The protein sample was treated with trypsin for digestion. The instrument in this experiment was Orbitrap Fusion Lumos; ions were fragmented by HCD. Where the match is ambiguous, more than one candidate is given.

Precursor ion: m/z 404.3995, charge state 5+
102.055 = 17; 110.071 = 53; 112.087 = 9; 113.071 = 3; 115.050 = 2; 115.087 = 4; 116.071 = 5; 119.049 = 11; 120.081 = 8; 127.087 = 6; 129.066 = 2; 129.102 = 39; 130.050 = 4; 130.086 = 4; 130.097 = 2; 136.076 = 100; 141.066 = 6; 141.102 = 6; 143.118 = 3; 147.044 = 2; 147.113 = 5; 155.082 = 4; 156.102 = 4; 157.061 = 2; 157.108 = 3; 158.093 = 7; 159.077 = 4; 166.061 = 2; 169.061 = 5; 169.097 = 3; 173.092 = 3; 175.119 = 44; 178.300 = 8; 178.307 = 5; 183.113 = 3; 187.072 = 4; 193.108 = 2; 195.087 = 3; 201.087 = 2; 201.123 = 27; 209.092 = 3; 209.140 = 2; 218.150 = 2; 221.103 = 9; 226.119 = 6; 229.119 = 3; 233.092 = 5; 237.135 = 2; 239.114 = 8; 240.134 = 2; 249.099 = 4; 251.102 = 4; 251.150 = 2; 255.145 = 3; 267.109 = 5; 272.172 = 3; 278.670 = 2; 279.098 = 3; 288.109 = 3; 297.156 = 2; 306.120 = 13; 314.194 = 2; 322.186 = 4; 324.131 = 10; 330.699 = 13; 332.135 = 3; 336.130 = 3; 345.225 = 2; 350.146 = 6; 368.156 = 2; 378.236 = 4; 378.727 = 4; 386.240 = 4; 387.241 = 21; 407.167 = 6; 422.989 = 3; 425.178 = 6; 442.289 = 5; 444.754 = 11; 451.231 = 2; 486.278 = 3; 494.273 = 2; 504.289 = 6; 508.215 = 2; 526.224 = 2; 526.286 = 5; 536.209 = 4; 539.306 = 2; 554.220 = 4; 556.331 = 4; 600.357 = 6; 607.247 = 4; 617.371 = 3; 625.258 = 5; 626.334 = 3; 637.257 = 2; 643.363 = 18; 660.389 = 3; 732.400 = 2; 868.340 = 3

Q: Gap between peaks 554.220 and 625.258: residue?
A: A difference of 71.038 is observed; it matches alanine (A), residue mass 71.037.

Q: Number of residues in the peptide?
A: The peptide has 18 residues.

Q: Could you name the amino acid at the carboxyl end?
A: Arginine, symbol R.

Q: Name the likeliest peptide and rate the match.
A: GEHTEAEGGVYDISNKRR (99%)

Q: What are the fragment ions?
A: 136.076 = imm(Y); 110.071 = imm(H); 175.119 = y1; 201.123 = int(IS); 387.241 = y6(2+); 643.363 = y5-NH3; 102.055 = imm(E); 330.699 = y5(2+); 306.120 = b3-H2O; 444.754 = y7(2+); 324.131 = b3; 112.087 = imm(R-NH3); 221.103 = int(HT-H2O); 239.114 = int(HT); 158.093 = y1-NH3; 425.178 = b4; 407.167 = b4-H2O; 350.146 = int(EHT-H2O); 169.061 = b2-H2O; 267.109 = int(EH); 625.258 = b6; 526.286 = y8(2+); 442.289 = y3-NH3; 251.102 = int(YD-CO); 536.209 = b5-H2O; 607.247 = b6-H2O; 556.331 = y4-NH3; 249.099 = int(EH-H2O); 554.220 = b5; 378.727 = y6-NH3(2+); 187.072 = b2; 378.236 = y6-H2O(2+); 159.077 = a2; 322.186 = y5-NH3(2+); 279.098 = int(YD); 183.113 = int(IS-H2O); 868.340 = b9; 157.108 = y1-H2O; 486.278 = int(SNKR); 660.389 = y5; 229.119 = int(DI); 173.092 = int(EA-CO); 314.194 = y2-NH3; 115.050 = int(GG); 368.156 = int(EHT); 201.087 = int(EA); 278.670 = y4-NH3(2+); 526.224 = a5

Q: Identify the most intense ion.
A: mz=136.076; ion=imm(Y); description=the immonium ion of tyrosine

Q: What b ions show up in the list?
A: b2, b3, b4, b5, b6 and b9.

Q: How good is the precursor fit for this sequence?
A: Expected m/z 404.3995; deviation -0.1 ppm.